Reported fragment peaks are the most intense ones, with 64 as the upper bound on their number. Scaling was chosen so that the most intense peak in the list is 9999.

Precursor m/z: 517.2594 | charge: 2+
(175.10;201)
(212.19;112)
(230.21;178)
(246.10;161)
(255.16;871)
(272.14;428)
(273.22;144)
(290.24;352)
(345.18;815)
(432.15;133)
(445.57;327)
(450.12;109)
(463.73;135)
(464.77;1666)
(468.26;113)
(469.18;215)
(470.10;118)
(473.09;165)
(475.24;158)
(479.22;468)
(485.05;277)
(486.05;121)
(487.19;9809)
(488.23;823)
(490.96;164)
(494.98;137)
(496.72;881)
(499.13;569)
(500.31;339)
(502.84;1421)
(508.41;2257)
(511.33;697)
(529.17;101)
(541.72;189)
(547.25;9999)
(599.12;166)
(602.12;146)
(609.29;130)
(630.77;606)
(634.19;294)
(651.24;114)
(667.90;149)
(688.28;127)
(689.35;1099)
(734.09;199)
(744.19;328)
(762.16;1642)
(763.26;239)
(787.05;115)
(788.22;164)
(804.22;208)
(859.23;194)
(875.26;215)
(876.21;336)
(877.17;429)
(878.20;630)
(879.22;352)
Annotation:
* 547.25 = b3
* 487.19 = y4
* 508.41 = precursor-H2O++
* 762.16 = b5
* 689.35 = y6
* 255.16 = y2-NH3
* 488.23 = y4 13C
* 345.18 = b1
* 272.14 = y2
* 634.19 = b4
* 763.26 = b5 13C
* 469.18 = y4-H2O
* 175.10 = y1
Peptide: (+229.16)-DSDSQPR, 98%
PTMs: a TMT 6/10/11-plex tag on the N-terminus | Monoisotopic mass: 1032.5039 Da | Share of listed intensity explained: 67% | Backbone bonds with an ion: 5 of 6 | Source protein: Protein sidekick-2 (Sdk2, Q6V4S5) | Organism: Mus musculus | Observed mass: 1032.504 Da

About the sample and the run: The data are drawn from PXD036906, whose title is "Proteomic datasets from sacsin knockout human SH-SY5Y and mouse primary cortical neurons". The sample is from Mus musculus. Proteolytic enzyme: trypsin. Ions fragmented via CID. Fragment masses are of low resolution, good to about 0.5 m/z.